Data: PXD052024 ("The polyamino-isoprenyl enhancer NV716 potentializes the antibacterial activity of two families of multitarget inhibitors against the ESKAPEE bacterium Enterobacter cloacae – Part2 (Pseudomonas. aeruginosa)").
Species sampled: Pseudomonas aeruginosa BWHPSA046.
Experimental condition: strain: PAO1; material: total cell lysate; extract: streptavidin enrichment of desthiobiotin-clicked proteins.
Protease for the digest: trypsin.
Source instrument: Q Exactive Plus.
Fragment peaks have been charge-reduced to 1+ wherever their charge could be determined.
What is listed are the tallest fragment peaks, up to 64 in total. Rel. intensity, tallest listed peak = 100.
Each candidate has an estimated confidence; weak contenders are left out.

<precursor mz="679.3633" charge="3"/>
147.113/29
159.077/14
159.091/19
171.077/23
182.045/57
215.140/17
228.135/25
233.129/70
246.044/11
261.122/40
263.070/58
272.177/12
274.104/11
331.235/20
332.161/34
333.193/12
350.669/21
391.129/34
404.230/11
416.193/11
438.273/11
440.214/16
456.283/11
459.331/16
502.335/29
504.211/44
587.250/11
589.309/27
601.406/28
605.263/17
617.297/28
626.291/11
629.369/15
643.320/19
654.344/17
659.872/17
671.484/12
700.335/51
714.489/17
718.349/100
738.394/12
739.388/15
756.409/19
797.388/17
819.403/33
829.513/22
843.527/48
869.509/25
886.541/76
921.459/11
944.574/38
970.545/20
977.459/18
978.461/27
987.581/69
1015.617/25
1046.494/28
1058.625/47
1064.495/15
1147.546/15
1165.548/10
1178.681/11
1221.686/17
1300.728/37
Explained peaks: y1 (147.113), TG internal (159.077), LT internal (215.140), PY-CO internal (233.129), PY internal (261.122), b2 (263.070), TGD internal (274.104), y3 (331.235), PYA internal (332.161), b4 (391.129), b5-CH4SO (440.214), y4 (502.335), b5 (504.211), a6 (589.309), y5 (601.406), PYATGD internal (605.263), b6 (617.297), b7-CH4SO (654.344), y12^2 (659.872), b7-H2O (700.335), y6 (714.489), b7 (718.349), b8-H2O (797.388), y7 (829.513), y8-NH3 (869.509), y8 (886.541), b9 (978.461), y9 (987.581), y10 (1058.625), y11 (1221.686), y12-H2O (1300.728)
Ranked matches:
- DM[Oxidation]AGLLTPYATGDLVK[Carbamyl]ALK: 90%
Molecular formula: C90H150N22O29S | Bonds covered: 15 of 18 | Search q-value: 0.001 | Residues the ladder does not order: D1-M2, A3-G4, A17-L18